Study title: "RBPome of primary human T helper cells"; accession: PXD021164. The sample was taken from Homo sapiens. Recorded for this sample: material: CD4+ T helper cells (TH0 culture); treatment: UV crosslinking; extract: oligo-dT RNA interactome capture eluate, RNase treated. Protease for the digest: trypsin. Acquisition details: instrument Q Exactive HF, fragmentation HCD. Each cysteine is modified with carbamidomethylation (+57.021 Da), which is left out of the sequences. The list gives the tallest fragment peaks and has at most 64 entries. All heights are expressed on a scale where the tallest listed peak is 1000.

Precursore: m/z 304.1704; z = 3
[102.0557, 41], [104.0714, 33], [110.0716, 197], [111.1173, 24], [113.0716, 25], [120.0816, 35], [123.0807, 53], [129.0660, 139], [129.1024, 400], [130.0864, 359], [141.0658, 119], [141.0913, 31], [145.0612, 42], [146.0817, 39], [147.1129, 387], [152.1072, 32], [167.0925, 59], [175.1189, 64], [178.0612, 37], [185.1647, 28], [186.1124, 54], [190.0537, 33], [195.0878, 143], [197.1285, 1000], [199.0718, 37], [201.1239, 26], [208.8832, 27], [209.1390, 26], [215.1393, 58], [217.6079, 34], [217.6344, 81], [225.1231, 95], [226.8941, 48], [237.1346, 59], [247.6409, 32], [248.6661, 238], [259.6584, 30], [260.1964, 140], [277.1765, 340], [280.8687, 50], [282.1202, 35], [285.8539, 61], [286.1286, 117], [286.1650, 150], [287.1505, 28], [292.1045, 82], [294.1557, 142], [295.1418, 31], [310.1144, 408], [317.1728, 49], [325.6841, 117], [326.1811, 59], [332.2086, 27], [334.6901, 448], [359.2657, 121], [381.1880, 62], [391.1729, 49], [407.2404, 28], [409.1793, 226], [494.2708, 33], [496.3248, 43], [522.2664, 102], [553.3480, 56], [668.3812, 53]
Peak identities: 334.69 y6²⁺ | 310.11 internal-DGH | 129.10 y1-H2O | 147.11 y1 | 130.09 y1-NH3 | 277.18 y5²⁺ | 248.67 y4²⁺ | 110.07 H immonium | 294.16 internal-GHV | 260.20 y2 | 359.27 y3 | 325.68 y6-H2O²⁺ | 225.12 b2-H2O | 215.14 a2 | 553.35 y5 | 496.32 y4 | 102.06 a1 | 407.24 internal-GHVL
Candidate: ELDGHVLK
Estimated probability: 99%
Theoretical neutral mass: 909.4920 Da | Residues the ladder does not order: E1-L2